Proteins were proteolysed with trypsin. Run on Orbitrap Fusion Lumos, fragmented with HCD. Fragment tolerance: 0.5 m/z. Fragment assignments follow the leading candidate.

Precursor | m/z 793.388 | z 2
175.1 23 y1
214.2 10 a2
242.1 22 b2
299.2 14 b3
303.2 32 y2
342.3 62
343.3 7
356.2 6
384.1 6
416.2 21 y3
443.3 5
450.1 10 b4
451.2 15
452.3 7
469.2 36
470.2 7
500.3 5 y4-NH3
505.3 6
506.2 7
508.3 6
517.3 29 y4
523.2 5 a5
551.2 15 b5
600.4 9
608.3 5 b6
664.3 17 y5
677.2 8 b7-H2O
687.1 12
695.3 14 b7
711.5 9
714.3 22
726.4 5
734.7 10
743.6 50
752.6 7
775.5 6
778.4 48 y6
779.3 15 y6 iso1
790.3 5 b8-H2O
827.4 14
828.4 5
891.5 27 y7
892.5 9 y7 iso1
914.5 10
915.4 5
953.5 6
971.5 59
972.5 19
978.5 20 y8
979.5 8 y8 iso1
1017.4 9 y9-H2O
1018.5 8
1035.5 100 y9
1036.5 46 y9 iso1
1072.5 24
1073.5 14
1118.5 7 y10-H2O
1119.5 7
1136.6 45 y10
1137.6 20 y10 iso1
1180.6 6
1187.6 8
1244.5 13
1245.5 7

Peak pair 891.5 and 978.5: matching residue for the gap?
gap=87.0; residue=serine (S); residue mass=87.0

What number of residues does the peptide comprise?
Peptide length = 14 residues.

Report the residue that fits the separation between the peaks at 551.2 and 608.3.
The residue mass of glycine (G) is 57.0, which matches the gap of 57.1.

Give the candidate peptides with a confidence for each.
IKGC(triox)TGSLNM(ox)TLQR
P(correct): 90%

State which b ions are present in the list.
b2, b3, b4, b5, b6 and b7.

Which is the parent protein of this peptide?
PDZ and LIM domain protein 5 (PDLIM5, Q96HC4), residues 70 to 83.